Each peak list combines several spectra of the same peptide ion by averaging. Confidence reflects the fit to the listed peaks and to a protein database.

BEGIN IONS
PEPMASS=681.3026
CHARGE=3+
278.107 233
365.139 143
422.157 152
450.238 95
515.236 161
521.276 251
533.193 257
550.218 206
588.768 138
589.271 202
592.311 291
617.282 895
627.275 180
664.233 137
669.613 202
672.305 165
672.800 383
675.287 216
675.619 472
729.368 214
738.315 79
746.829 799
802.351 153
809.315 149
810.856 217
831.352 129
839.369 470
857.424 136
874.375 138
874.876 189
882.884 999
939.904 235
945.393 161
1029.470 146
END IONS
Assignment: YNSGQMQGFGDQHAAFGAR
Certainty: 0.99
Modifications: none
Elemental formula: C87H124N28O28S
Theoretical neutral mass: 2040.8861 Da
Share of listed intensity explained: 93%
Residues the ladder does not order: M6-Q7, G10-D11, F16-R19
Assignments: b2 at 278.107, b3 at 365.139, b4 at 422.157, y4 at 450.238, y10++ at 515.236, y5 at 521.276, b5-NH3 at 533.193, b5 at 550.218, y11++ at 588.768, y11++ iso1 at 589.271, y6 at 592.311, y12++ at 617.282, b6-NH3 at 664.233, y13-H2O++ at 672.305, y13-NH3++ at 672.800, precursor-H2O+++ at 675.287, precursor-NH3+++ at 675.619, y7 at 729.368, y14-NH3++ at 738.315, y14++ at 746.829, y15-NH3++ at 802.351, b7 at 809.315, y15++ at 810.856, y16++ at 839.369, y8 at 857.424, y17-NH3++ at 874.375, y17-NH3++ iso1 at 874.876, y17++ at 882.884, y18++ at 939.904, y10 at 1029.470

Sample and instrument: The sample was prepared from Zea mays. Fragmentation used: CID.